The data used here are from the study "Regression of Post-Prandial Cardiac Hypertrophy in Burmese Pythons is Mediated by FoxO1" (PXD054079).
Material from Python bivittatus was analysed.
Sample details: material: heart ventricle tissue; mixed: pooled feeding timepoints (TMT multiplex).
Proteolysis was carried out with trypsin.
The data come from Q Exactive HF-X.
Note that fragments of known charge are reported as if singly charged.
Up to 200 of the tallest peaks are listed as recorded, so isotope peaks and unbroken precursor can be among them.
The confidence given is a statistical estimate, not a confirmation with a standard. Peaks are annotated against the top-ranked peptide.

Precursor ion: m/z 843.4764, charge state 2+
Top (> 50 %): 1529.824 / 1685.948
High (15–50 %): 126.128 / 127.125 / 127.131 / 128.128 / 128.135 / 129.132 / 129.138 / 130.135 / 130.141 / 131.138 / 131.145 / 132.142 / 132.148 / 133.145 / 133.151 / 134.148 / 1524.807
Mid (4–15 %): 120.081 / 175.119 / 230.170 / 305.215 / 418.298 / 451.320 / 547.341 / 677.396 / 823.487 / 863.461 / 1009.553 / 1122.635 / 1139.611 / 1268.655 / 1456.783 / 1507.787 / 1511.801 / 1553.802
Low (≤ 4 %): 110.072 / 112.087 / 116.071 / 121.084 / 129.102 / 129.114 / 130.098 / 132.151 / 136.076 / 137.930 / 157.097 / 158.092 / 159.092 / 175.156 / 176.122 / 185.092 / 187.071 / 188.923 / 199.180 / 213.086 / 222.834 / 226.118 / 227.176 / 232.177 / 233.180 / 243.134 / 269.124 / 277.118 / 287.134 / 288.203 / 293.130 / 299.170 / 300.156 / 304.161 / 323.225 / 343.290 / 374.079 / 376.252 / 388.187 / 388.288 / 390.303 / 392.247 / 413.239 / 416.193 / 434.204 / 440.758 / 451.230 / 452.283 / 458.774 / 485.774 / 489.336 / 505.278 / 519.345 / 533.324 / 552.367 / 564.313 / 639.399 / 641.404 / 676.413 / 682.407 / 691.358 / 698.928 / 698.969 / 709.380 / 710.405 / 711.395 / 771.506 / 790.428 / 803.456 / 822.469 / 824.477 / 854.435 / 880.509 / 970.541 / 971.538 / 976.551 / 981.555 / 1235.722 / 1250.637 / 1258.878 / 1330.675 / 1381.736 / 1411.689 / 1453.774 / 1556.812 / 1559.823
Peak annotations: imm R-17 (112.087), imm F (120.081), imm F isotope (121.084), reporter ion (126.128), reporter ion (127.125), reporter ion (127.131), reporter ion (128.128), reporter ion (128.135), imm R (129.114), reporter ion (129.132), reporter ion (129.138), reporter ion (130.135), reporter ion (130.141), reporter ion (131.138), reporter ion (131.145), reporter ion (132.142), reporter ion (132.148), reporter ion (132.151), reporter ion (133.145), reporter ion (133.151), reporter ion (134.148), imm Y (136.076), y1-17 (158.092), y1 (175.119), y1 isotope (176.122), y2-17 (287.134), int. LGE (300.156), y2 (304.161), tag ion (305.215), a1 (390.303), int. LGEI (413.239), b1 (418.298), y3-17 (434.204), y3 (451.230), a2 (519.345), b2 (547.341), y4 (564.313), y5 (677.396), a3 (682.407), b3 (710.405), b4 (823.487), y7 (863.461), b5 (880.509), y8 (976.551), a6 (981.555), b6 (1009.553), b7 (1122.635), y9 (1139.611), b8 (1235.722), y10-18 (1250.637), y10 (1268.655), prec (1685.948)
Proposed peptides: {"(tmtpro)-LEYLGEIIFQ(deam)R": "99%"}
Mods: a TMTpro tag on the N-terminus and deamidation on Q10
Chemical formula: C73[13C]7H125N15[15N]2O22
Intensity explained: 70%
Bond coverage: 10 of 10
From protein: Protein ADP-ribosylarginine hydrolase-like protein 1 isoform X1 (ADPRHL1, A0A9F5MPV3)
Protein's organism: Python bivittatus
Measured neutral mass: 1684.938 Da